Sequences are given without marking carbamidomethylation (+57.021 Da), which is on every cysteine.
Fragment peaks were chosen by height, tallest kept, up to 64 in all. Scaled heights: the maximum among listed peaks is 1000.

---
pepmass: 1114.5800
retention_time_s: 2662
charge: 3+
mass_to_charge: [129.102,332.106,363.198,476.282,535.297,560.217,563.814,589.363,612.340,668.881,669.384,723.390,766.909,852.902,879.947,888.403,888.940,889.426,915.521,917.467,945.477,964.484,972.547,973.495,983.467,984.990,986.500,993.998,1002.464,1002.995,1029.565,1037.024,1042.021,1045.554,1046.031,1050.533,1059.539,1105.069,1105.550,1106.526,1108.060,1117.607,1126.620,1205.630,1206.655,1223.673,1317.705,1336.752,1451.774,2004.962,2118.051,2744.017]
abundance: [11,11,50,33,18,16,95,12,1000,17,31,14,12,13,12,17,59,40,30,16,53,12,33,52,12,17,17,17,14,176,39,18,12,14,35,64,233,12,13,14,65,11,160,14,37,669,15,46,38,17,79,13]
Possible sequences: {"TAKPHPSPTSLSLQSEDLDLPPGGPTQIISTR via the M+1 peak": "very likely"}
PTMs: none
Formula: C145H238N40O50
From protein: Endonuclease/exonuclease/phosphatase family domain-containing protein 1 (EEPD1, Q7L9B9)
Observed mass: 3340.718 Da (M+1 peak)
Annotation: 332.106: internal SED, 363.198: y3, 476.282: y4, 535.297: b5, 563.814: y11²⁺, 589.363: y5, 612.340: y12²⁺, 668.881: y13²⁺, 669.384: y13²⁺ isotope, 723.390: b14²⁺, 766.909: b15²⁺, 879.947: b17-H2O²⁺, 888.940: b17²⁺, 915.521: y8, 945.477: b18²⁺, 972.547: y9, 986.500: b10-H2O, 993.998: b19-H2O²⁺, 1002.995: b19²⁺, 1029.565: y10, 1050.533: b20-H2O²⁺, 1059.539: b20²⁺, 1108.060: b21²⁺, 1117.607: b11, 1126.620: y11, 1206.655: y12-NH3, 1223.673: y12, 1317.705: b13, 1336.752: y13, 1451.774: y14, 2004.962: b19, 2118.051: b20

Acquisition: This one is from Homo sapiens. Spectra were acquired by HCD fragmentation.